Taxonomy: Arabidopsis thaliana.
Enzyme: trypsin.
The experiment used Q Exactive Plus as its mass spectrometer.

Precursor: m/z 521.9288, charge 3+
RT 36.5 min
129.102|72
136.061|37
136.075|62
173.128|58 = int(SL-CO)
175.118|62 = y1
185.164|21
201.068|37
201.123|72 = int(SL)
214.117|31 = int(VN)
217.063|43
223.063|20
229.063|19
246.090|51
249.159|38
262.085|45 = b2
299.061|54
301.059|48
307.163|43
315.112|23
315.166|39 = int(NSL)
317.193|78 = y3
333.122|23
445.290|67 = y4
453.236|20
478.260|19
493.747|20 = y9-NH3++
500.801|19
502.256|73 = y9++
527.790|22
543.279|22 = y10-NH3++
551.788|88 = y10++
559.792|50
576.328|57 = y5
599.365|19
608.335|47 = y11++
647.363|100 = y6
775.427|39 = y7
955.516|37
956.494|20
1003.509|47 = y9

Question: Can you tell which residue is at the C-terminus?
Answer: Arginine, R.

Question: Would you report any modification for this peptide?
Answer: Yes - oxidation on M1.

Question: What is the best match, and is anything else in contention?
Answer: M(+15.99)NSLVNNQAMKAAR
Assignment confidence: 0.99

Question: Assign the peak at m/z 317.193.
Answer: m/z 317.193 is identified as y3, representing the last 3 residues (AAR), charge 1+.

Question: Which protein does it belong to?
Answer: Auxin-responsive protein IAA12 (IAA12, Q38830), residues 81 to 94; it is shared, with other genes numbering 3.